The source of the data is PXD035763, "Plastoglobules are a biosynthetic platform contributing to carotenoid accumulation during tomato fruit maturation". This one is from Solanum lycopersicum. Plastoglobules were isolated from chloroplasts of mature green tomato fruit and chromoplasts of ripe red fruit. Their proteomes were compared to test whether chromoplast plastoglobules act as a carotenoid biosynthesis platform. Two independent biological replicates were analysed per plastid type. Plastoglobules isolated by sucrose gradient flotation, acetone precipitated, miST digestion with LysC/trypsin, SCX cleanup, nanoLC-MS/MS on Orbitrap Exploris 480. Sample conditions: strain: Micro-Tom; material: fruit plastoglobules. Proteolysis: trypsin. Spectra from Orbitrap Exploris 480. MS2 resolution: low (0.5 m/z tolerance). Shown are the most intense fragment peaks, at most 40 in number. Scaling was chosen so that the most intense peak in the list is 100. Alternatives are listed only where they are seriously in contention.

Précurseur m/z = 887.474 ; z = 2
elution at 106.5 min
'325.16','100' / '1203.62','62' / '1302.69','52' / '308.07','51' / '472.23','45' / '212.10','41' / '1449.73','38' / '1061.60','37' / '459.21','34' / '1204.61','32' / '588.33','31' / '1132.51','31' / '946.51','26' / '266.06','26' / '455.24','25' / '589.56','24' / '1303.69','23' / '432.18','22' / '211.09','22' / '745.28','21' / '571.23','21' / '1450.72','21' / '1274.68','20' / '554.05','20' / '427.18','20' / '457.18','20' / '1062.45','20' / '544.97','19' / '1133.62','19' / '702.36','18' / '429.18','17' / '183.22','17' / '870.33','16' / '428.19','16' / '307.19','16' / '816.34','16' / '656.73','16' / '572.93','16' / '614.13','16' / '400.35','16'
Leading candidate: NPIFVAADSSAIEALQK (0.99)
Modified residues: none
Chemical formula: C79H128N20O26
Share of listed intensity explained: 66%
Bonds covered: 9 of 16
From protein: CBS domain-containing protein (A0A3Q7J7U0)
Measured neutral mass: 1772.933 Da
Order taken from the database: N1-P2, S9-I12, A14-K17
Ion assignments: 212.10 (b2) | 307.19 (b3-H2O) | 308.07 (b3-NH3) | 325.16 (b3) | 455.24 (b4-NH3) | 459.21 (y4) | 472.23 (b4) | 571.23 (b5) | 588.33 (y5) | 946.51 (y9) | 1061.60 (y10) | 1062.45 (y10 iso1) | 1132.51 (y11) | 1133.62 (y11 iso1) | 1203.62 (y12) | 1204.61 (y12 iso1) | 1302.69 (y13) | 1303.69 (y13 iso1) | 1449.73 (y14) | 1450.72 (y14 iso1)